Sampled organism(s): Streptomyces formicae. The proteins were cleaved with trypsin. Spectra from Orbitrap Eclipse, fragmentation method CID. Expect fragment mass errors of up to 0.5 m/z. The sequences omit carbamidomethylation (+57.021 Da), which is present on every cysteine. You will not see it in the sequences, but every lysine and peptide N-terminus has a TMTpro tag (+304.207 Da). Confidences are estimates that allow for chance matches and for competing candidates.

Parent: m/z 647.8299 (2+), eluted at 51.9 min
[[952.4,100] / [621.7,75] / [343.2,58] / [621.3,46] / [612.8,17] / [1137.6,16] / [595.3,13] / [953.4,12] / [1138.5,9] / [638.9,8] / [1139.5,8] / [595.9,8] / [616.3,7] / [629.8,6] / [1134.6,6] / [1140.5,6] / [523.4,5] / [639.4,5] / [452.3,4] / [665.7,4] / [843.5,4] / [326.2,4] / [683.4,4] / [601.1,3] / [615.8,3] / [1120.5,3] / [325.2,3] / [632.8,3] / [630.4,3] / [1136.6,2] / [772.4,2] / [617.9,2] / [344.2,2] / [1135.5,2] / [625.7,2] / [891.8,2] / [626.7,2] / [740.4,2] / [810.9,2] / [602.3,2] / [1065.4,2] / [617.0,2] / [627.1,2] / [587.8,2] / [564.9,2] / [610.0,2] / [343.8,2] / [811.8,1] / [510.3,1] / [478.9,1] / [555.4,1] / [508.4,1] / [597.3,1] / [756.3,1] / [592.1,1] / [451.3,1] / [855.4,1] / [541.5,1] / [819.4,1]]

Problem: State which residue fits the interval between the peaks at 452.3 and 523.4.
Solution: Between the peaks lies a gap of 71.1, matching alanine (A), for which the residue mass is 71.0.

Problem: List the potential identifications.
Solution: FACGPDPAR (99%)

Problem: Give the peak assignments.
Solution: 952.4 -> b6, 343.2 -> y3, 595.3 -> y6-NH3, 953.4 -> b6 M+1, 638.9 -> p-H2O(2+), 523.4 -> b2, 452.3 -> b1, 843.5 -> y8, 326.2 -> y3-NH3, 683.4 -> b3, 1120.5 -> b8, 325.2 -> y3-H2O, 772.4 -> y7, 740.4 -> b4